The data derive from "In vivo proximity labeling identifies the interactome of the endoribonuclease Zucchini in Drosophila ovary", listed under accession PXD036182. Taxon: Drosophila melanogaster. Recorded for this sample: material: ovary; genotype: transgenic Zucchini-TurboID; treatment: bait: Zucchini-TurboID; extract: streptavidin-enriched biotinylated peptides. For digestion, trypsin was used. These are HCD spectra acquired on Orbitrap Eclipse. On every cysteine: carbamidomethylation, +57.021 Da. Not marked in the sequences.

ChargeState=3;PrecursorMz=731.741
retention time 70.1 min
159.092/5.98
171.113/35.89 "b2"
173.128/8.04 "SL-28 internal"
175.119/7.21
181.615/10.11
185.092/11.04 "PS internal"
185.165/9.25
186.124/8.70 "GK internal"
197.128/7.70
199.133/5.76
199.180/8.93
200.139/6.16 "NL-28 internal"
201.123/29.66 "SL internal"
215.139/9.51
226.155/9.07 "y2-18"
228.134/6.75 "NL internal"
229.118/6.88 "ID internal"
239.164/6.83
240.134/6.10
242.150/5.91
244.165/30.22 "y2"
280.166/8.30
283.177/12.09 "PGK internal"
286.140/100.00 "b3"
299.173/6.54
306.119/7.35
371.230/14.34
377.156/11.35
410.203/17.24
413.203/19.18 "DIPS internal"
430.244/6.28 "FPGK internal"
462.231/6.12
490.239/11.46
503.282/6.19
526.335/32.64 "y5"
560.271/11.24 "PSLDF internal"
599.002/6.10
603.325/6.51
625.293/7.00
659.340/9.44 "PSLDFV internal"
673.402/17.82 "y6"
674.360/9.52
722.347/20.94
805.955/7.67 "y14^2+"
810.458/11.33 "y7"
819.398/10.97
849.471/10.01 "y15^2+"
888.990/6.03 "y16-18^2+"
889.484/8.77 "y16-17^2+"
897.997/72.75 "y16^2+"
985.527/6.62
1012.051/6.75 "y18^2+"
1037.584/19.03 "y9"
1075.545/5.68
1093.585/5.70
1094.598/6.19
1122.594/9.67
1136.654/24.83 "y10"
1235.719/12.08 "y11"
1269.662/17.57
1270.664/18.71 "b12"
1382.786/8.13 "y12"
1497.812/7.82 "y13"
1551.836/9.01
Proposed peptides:
1. GIDIPSLDFVVNLHFPGKPK (confidence 0.99)
Calculated monoisotopic mass: 2192.1994 Da
Matched intensity: 66%
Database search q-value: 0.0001
Protein: ATP-dependent RNA helicase DDX54 (CG6994, Q8SY39)
Organism: Drosophila melanogaster
Order not fixed by the main ion series: G1-I2, P16-K18, P19-K20